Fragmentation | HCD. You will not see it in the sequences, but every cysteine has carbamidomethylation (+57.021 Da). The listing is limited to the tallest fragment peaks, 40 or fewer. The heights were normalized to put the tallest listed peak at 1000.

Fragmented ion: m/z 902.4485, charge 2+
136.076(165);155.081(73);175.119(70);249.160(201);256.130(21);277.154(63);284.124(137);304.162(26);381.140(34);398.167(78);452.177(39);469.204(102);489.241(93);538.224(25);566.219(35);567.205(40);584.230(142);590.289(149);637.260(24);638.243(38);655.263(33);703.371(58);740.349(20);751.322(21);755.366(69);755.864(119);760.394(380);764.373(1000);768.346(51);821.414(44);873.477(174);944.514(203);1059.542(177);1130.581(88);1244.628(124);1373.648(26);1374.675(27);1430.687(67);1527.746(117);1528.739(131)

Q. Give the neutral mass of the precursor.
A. First m/z − 1.00728, then × 2: 1802.882 Da.

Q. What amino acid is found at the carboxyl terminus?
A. R (arginine).

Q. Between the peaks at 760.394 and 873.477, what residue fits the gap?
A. The match is leucine or isoleucine (L/I): gap 113.083, residue mass 113.084.

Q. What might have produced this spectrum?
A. YLPGENADALGLTGQER, probability 99%

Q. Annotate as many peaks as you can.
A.
  764.37 y15 2+
  760.39 y7
  944.51 y9
  249.16 a2
  1059.54 y10
  873.48 y8
  136.08 Imm-Y
  590.29 y5
  584.23 internal PGENAD
  284.12 internal PGE
  1528.74 y15 13C
  1244.63 y12
  755.86 y15-NH3 2+
  1527.75 y15
  469.20 internal PGENA
  489.24 y4
  1130.58 y11
  398.17 internal PGEN
  155.08 internal PG
  175.12 y1
  755.37 y15-H2O 2+
  1430.69 y14
  277.15 b2
  703.37 y6
  304.16 y2

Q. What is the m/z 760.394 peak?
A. m/z: 760.394 | Ion: y7 | Description: the last 7 residues (GLTGQER), charge 1+

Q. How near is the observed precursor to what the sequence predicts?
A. We calculate m/z 902.4472, so the error is +1.4 ppm.